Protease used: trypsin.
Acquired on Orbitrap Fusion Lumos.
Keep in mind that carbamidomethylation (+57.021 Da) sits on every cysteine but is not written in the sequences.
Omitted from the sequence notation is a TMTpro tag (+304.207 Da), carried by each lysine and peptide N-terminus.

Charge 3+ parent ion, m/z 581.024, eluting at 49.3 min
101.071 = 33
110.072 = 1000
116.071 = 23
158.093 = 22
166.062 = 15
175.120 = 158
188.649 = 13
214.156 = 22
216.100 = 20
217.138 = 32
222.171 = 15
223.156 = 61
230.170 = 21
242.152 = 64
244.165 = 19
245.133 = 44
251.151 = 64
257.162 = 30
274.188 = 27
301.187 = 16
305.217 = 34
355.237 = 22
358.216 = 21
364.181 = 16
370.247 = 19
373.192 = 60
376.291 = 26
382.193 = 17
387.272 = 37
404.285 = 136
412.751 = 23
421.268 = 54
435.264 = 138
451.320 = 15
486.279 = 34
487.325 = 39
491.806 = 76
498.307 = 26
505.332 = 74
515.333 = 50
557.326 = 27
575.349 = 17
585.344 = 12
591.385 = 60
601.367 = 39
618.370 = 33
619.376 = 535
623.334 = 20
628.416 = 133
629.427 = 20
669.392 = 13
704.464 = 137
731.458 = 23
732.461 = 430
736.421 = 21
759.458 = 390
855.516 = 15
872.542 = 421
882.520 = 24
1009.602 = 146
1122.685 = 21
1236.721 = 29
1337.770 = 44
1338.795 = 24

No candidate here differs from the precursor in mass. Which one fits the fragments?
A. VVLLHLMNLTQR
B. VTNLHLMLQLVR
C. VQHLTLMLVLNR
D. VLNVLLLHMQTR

Selected: B, VTNLHLMLQLVR. Matches among the b and y ions: 4 for A, 19 for B, 4 for C and 4 for D.

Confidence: 99%
Fragment assignments: Imm-Q = 101.071; Imm-H = 110.072; y1-17 = 158.093; y1 = 175.120; int LQ-28 = 214.156; int TN = 216.100; int LM-28 = 217.138; int LH-28 = 223.156; int LQ = 242.152; int LM = 245.133; int LH = 251.151; y2-17 = 257.162; y2 = 274.188; whole tag = 305.217; int LQL = 355.237; int LML = 358.216; y3-17 = 370.247; int MLQ = 373.192; a1 = 376.291; int HLM = 382.193; y3 = 387.272; b1 = 404.285; b5^2+ = 435.264; int LMLQ = 486.279; b2-18 = 487.325; b6^2+ = 491.806; y4-17 = 498.307; b2 = 505.332; y4 = 515.333; b7^2+ = 557.326; precursor-17^3+ = 575.349; a3 = 591.385; b3-18 = 601.367; b3 = 619.376; y5 = 628.416; y11^2+ = 669.392; a4 = 704.464; b4 = 732.461; y6 = 759.458; y7-17 = 855.516; y7 = 872.542; y8 = 1009.602; y9 = 1122.685; y10 = 1236.721; y11 = 1337.770